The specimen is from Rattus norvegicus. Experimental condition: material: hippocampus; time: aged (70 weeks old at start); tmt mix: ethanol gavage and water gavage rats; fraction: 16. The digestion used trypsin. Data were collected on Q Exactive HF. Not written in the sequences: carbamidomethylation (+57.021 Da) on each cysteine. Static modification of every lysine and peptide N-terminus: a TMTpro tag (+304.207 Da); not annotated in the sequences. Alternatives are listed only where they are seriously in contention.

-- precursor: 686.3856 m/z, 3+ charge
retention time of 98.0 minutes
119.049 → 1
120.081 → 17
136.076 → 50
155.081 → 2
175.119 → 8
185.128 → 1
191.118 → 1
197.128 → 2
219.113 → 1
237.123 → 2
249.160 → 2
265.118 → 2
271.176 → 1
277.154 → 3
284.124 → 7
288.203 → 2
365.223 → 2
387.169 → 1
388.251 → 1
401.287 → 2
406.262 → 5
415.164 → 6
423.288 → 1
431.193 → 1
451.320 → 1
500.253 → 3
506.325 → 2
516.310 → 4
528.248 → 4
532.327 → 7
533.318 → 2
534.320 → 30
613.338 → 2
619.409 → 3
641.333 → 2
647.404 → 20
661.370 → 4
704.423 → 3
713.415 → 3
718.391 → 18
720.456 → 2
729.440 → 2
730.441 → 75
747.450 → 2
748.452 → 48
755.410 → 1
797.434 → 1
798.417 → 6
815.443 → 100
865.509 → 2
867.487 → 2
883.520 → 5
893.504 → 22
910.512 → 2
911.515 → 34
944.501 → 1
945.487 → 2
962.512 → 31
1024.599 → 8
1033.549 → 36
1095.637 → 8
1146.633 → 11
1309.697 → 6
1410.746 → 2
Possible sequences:
  TQITYLAFPGEMLLR (0.99)
Modified residues: only the fixed ones; Calculated monoisotopic mass: 2056.1352 Da; Explained intensity: 95%; Protein match: Amino acid transporter (Slc1a4, A6JQ21); Protein positions: 67-81; Precursor neutral mass: 2056.135 Da; Stretches of unproven order: none
Explained peaks: immonium F (120.081) | immonium Y (136.076) | PG internal (155.081) | y1 (175.119) | LA internal (185.128) | AF-CO internal (191.118) | AF internal (219.113) | TY-CO internal (237.123) | YL-CO internal (249.160) | TY internal (265.118) | y2-NH3 (271.176) | YL internal (277.154) | PGE internal (284.124) | y2 (288.203) | y3 (401.287) | b1 (406.262) | PGEM internal (415.164) | FPGE internal (431.193) | a2 (506.325) | b2-H2O (516.310) | PGEML internal (528.248) | y4 (532.327) | b2 (534.320) | a3 (619.409) | PGEMLL internal (641.333) | b3 (647.404) | y5 (661.370) | y6 (718.391) | a4 (720.456) | b4-H2O (730.441) | b4 (748.452) | y7-H2O (797.434) | y7-NH3 (798.417) | y7 (815.443) | a5 (883.520) | b5-H2O (893.504) | b5 (911.515) | y8-H2O (944.501) | y8-NH3 (945.487) | y8 (962.512) | b6 (1024.599) | y9 (1033.549) | b7 (1095.637) | y10 (1146.633) | y11 (1309.697) | y12 (1410.746)